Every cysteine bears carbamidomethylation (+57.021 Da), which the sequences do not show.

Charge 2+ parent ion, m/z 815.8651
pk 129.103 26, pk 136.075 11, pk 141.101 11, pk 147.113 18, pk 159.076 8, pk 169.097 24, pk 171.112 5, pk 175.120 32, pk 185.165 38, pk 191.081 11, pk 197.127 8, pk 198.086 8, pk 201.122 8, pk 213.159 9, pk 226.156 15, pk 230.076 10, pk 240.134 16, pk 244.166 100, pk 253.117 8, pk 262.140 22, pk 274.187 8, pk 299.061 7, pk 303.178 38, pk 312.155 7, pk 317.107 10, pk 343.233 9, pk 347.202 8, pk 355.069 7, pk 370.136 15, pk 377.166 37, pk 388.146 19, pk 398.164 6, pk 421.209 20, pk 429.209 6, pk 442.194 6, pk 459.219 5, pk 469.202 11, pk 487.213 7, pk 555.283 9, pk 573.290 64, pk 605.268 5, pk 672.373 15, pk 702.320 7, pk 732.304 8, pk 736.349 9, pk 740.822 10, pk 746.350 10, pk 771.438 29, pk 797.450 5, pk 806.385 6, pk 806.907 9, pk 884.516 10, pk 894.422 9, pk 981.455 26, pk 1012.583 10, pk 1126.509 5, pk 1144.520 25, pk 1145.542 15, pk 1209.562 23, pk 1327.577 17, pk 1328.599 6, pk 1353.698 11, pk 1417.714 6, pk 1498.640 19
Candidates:
1. ASGGDVYSGTYPVN[Deamidated]DK (98%)
Mods: deamidation on N14 | Elemental formula: C70H103N17O28 | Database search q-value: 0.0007 | Source protein: ABC transporter glutamine-binding protein GlnH (glnH3, A0ABY3Z228) | Residues: 34-49 | Species: Streptomyces rimosus | Precursor neutral mass: 1629.716 Da
Assigned peaks: y1 at 147.11; y2 at 262.14; y3 at 377.17; y5 at 573.29; y6 at 736.35; y8 at 894.42; y9 at 981.46; y10 at 1144.52; b2 at 159.08; b5 at 388.15; b6 at 487.21; y1-H2O at 129.10; y5-H2O at 555.28; y10-H2O at 1126.51; b3-H2O at 198.09; b5-H2O at 370.14; b6-H2O at 469.20; a6 at 459.22; int GGD at 230.08; int PVN[Deamidated] at 312.16; int SGGD at 317.11; imm Y at 136.08

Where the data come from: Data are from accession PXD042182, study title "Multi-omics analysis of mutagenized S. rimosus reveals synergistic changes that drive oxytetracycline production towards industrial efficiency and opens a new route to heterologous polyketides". Sampled organism(s): Streptomyces rimosus subsp. rimosus. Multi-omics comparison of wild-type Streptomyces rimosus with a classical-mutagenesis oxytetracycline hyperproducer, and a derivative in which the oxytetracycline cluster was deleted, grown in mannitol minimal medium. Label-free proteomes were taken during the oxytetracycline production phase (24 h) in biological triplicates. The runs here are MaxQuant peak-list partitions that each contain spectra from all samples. Sample conditions: material: cells. The sample was digested using trypsin. Which instrument? Q Exactive HF. Fragment m/z values are singly charged equivalents where a charge could be assigned, and as recorded otherwise.